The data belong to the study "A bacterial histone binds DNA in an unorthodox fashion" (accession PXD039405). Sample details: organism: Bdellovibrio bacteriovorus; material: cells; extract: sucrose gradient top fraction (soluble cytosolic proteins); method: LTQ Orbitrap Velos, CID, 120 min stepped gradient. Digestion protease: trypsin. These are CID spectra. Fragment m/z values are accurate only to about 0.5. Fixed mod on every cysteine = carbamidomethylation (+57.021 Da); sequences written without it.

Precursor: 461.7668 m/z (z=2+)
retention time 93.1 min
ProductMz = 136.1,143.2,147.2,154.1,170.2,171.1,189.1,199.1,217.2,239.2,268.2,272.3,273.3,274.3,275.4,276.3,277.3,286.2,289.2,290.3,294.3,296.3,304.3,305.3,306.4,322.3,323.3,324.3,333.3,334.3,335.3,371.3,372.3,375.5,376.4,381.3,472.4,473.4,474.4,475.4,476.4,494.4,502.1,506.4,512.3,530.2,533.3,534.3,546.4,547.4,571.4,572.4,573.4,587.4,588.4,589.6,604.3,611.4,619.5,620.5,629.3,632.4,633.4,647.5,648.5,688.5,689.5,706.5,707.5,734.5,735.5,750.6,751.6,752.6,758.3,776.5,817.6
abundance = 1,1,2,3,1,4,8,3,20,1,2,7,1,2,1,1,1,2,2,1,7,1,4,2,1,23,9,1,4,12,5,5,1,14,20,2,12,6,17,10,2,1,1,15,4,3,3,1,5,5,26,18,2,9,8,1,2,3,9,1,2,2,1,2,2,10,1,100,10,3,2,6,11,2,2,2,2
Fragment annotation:
m/z 147.2: y1 +K
m/z 294.3: y2 +F
m/z 506.4: y4 +IV
m/z 619.5: y5 +L
m/z 706.5: y6 +S
m/z 217.2: b2 +SE
m/z 304.3: b3 +S
m/z 688.5: y6-H2O
m/z 817.6: y7-H2O
m/z 199.1: b2-H2O
m/z 286.2: b3-H2O
m/z 512.3: b5-H2O
m/z 611.4: b6-H2O
m/z 189.1: a2
m/z 620.5: y5 isotope
m/z 707.5: y6 isotope
ID: SESLIVFK 99%
Molecular formula: C43H71N9O13
Calculated mass: 921.5171 Da
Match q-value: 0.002
From protein: PilZ domain-containing protein (Bd2880, Q6MJA1)
Location: 2-9
Neutral mass: 921.519 Da
Order not shown by the fragments: S1-E2, I5-V6